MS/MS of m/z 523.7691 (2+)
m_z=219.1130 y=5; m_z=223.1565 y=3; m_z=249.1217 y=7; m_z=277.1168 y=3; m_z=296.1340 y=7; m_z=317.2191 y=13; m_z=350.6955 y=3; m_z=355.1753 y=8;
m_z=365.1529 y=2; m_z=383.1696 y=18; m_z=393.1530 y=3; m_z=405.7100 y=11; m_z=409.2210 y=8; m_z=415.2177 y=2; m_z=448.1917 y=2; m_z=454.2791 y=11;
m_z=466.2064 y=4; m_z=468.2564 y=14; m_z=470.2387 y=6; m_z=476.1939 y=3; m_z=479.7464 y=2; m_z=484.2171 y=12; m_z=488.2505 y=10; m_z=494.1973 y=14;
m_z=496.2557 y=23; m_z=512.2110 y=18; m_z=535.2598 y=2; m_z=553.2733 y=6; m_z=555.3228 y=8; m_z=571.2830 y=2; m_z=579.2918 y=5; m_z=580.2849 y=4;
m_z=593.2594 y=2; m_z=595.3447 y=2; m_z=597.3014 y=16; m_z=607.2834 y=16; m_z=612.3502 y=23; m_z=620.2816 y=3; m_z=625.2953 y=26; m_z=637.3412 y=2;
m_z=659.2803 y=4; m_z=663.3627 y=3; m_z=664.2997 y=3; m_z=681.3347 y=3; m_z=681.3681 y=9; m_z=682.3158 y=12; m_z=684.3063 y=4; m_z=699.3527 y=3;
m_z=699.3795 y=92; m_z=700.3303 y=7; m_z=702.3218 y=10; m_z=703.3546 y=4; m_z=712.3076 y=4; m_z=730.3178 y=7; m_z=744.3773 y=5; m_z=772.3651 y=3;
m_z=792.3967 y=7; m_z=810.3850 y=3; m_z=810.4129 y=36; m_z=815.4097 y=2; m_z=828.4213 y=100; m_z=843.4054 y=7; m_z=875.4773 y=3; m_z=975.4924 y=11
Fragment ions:
317.22  y3 +IGK
454.28  y4 +H
555.32  y5 +T
612.35  y6 +G
699.38  y7 +S
828.42  y8 +E
975.49  y9 +F
488.25  y9(2+)
219.11  b2 +AF
593.26  b6
730.32  b7 +H
843.41  b8 +I
681.37  y7-H2O
810.41  y8-H2O
405.71  y8-H2O(2+)
712.31  b7-H2O
702.32  a7
815.41  a8
249.12  int. FE-CO
277.12  int. FE
296.13  int. GTH
383.17  int. SGTH
409.22  int. GTHI
Best candidate: AFESGTHIGK
Reliability: 0.99
Mods: none | Molecular formula: C46H71N13O15 | Calculated monoisotopic mass: 1045.5193 Da | Matched intensity: 60% | Bond coverage: 8 of 9 | Measured neutral mass: 1045.524 Da | Order not shown by the fragments: G9-K10

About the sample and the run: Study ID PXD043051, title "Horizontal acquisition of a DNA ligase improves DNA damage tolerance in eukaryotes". The material is from Adineta vaga. Sample conditions: material: whole animal soluble protein extract. The proteins had been digested by trypsin. The data come from timsTOF Pro.